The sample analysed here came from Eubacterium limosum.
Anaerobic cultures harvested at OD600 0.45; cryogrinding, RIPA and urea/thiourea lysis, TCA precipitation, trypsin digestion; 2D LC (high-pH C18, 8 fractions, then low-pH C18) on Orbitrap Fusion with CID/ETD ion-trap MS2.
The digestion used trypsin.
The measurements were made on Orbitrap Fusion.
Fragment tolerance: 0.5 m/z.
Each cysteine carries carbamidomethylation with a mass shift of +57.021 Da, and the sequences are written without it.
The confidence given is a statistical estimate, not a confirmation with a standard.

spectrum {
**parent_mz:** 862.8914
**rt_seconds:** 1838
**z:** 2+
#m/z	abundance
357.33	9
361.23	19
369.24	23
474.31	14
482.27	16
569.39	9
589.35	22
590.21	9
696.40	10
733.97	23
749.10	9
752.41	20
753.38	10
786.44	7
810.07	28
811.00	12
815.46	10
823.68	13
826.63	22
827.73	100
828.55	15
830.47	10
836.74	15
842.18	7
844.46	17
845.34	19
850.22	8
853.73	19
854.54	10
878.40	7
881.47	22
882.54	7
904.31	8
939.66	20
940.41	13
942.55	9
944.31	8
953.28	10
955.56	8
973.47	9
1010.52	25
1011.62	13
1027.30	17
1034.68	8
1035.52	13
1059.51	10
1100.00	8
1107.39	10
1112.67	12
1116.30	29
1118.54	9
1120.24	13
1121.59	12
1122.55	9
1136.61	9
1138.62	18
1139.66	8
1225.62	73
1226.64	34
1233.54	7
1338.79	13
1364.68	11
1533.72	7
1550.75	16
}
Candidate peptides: {"EEQISQEEYDLWR": 0.99}
Molecular formula: C75H109N19O28
Matched intensity: 49%
Backbone bonds with an ion: 11 of 12
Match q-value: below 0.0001
Residues the ladder does not order: none
Fragment annotation: 361.23 (y2), 369.24 (b3-H2O), 474.31 (y3), 482.27 (b4-H2O), 569.39 (b5-H2O), 589.35 (y4), 590.21 (y4 13C), 733.97 (y11 2+), 752.41 (y5), 753.38 (y5 13C), 844.46 (b7), 881.47 (y6), 882.54 (y6 13C), 955.56 (b8-H2O), 973.47 (b8), 1010.52 (y7), 1011.62 (y7 13C), 1118.54 (b9-H2O), 1121.59 (y8-NH3), 1122.55 (y8-NH3 13C), 1136.61 (b9), 1138.62 (y8), 1139.66 (y8 13C), 1225.62 (y9), 1226.64 (y9 13C), 1233.54 (b10-H2O), 1338.79 (y10), 1364.68 (b11), 1533.72 (b12-NH3), 1550.75 (b12)